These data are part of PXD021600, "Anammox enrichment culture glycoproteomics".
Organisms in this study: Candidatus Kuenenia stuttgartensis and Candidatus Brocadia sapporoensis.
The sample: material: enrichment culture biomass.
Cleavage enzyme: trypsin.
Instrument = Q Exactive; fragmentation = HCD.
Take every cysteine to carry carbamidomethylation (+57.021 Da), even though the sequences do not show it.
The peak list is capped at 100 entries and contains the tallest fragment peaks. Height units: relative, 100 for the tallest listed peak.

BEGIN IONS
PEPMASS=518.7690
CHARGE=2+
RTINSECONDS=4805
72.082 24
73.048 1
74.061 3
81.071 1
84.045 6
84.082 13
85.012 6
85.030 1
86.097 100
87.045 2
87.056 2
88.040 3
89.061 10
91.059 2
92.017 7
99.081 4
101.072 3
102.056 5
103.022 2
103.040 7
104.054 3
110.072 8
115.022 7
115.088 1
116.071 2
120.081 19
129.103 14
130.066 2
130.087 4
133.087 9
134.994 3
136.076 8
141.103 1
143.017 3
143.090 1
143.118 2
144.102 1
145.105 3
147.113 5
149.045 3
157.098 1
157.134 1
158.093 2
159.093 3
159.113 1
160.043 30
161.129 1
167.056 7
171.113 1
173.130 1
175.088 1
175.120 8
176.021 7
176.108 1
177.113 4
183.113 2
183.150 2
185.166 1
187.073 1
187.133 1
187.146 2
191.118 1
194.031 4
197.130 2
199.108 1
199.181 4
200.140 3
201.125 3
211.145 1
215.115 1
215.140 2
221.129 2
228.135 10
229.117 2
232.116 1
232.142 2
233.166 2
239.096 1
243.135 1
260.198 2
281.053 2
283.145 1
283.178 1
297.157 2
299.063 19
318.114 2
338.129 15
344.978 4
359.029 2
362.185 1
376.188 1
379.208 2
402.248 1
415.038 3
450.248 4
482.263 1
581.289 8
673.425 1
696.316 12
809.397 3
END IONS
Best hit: GGLIDMAFGR, 95%
PTMs: none
Chemical formula: C45H73N13O13S
Precursor mass error: +6.1 ppm
Explained intensity: 36%
Cleavages seen: 7 of 9
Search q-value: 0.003
Protein: Cytochrome c551 peroxidase (yhjA, Q1PZY5)
Protein positions: 29-38
Protein's organism: Kuenenia stuttgartiensis
Specificity: one end was not made by the enzyme
Annotation:
175.120: y1+
232.142: y2+
379.208: y3+
450.248: y4+
581.289: y5+
696.316: y6+
809.397: y7+
228.135: b3+
158.093: y1-NH3+
215.115: y2-NH3+
362.185: y3-NH3+
87.056: a2+
200.140: a3+
318.114: int(DMA)
86.097: immonium L/I
88.040: immonium D
104.054: immonium M
120.081: immonium F